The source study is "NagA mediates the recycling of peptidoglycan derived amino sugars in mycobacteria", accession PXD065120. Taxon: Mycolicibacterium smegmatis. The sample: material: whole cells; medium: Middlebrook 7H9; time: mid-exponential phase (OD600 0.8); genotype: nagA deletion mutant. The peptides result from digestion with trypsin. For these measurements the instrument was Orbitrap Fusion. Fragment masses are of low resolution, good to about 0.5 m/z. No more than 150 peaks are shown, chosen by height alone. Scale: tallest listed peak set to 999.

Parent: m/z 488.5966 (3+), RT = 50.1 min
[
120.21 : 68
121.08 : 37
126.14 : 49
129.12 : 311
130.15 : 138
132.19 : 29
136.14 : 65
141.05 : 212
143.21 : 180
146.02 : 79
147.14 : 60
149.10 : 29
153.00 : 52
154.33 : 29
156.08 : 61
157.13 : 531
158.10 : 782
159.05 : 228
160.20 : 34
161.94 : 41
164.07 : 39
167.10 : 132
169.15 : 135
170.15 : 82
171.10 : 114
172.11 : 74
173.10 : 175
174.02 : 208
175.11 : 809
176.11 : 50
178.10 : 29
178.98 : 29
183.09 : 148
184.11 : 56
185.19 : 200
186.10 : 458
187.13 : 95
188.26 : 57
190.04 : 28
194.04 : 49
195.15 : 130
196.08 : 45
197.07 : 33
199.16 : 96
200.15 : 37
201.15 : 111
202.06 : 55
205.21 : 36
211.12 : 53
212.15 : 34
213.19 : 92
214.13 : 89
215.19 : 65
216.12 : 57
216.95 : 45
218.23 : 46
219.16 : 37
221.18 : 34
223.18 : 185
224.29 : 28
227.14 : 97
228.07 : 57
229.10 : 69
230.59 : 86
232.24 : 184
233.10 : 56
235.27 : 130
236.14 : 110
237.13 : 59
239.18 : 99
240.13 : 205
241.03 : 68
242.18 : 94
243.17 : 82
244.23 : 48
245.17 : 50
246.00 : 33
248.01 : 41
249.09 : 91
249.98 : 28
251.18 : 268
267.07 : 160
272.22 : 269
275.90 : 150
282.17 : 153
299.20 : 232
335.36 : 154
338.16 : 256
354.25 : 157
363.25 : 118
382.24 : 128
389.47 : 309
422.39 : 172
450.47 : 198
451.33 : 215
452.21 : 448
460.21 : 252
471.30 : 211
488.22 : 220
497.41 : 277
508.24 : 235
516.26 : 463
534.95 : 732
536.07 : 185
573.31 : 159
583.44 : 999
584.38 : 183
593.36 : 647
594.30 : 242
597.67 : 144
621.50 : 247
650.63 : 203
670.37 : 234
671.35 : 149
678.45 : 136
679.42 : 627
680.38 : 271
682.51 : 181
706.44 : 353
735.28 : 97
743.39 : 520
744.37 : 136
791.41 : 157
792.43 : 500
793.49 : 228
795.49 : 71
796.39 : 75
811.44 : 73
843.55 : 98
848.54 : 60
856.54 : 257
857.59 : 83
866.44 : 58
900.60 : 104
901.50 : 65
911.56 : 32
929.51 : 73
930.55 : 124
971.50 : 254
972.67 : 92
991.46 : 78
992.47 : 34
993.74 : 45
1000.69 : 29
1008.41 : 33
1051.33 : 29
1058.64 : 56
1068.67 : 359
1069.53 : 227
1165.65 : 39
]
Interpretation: NALPPAGHIGVFDR
Match probability: 99%
Modifications: none | Molecular formula: C66H102N20O18 | Calculated mass: 1462.7681 Da | Error: -0.1 ppm | Matched intensity: 34% | Bonds covered: 9 of 13 | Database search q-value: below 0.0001 | Residues the ladder does not order: N1-A2, G10-D13
Peak identities:
m/z 120.21: Imm-F
m/z 157.13: y1-H2O
m/z 158.10: a2
m/z 169.15: b2-NH3
m/z 175.11: y1
m/z 186.10: b2
m/z 272.22: y2-H2O
m/z 282.17: b3-NH3 or y7(3+)
m/z 299.20: b3
m/z 389.47: y11(3+)
m/z 422.39: y7(2+)
m/z 534.95: y10(2+)
m/z 583.44: y11(2+)
m/z 593.36: y5
m/z 594.30: y5 iso1
m/z 706.44: y6
m/z 843.55: y7
m/z 900.60: y8
m/z 901.50: y8 iso1
m/z 911.56: b10-NH3
m/z 971.50: y9
m/z 972.67: y9 iso1
m/z 1068.67: y10
m/z 1069.53: y10 iso1
m/z 1165.65: y11